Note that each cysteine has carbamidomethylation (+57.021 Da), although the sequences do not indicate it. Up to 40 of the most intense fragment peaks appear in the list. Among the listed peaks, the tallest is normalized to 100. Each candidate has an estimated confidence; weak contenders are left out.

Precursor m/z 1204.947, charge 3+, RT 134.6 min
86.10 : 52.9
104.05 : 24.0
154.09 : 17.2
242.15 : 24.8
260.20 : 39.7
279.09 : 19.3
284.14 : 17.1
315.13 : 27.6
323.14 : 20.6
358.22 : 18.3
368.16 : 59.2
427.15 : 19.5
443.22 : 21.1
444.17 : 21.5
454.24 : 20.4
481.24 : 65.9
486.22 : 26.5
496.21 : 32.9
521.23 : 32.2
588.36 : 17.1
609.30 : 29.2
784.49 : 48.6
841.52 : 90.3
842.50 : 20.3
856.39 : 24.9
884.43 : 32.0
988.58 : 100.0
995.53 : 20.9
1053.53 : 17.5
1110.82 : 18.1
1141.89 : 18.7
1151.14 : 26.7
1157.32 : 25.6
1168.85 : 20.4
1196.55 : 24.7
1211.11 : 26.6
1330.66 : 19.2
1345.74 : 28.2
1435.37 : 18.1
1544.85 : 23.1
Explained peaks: 260.20 [y(2)]; 784.49 [y(7)]; 841.52 [y(8)]; 988.58 [y(9)]; 1345.74 [y(12)]; 1544.85 [y(14)]; 368.16 [b(3)]; 481.24 [b(4)]; 609.30 [b(5)]; 1053.53 [b(9)]; 242.15 [internal IQ]; 315.13 [internal AQD]; 358.22 [internal MLI]; 444.17 [internal AQDE]; 486.22 [internal QDEI]; 86.10 [imm L/I]; 104.05 [imm M]
Call: GYFIQPTVFSNVQDDMLIAQDEIFGPVQSILK
Posterior probability: 0.90
Mods: none
Monoisotopic mass: 3611.8222 Da
Cleavages seen: 10 of 31
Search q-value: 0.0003
From protein: aldehyde dehydrogenase (NAD(+)) (L484_014994, W9RMT5)
Location: 423-454
Stretches of unproven order: G1-F3, P6-F9, S10-I18, A19-Q20, D21-I23, P26-I30, L31-K32

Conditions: Taxonomy: Morus alba. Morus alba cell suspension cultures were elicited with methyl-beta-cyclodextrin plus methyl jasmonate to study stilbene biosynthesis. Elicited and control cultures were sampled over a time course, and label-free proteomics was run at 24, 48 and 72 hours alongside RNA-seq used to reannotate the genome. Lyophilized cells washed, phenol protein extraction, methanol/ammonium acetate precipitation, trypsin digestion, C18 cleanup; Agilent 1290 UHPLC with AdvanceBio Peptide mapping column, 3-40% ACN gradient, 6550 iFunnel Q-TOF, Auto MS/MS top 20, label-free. Sample conditions: material: suspension culture cells; extract: total protein, phenol extraction, tryptic digest; time: 72 h. Digestion was done with trypsin. The spectra come from 6550 iFunnel Q-TOF LC/MS, and fragmentation was by CID.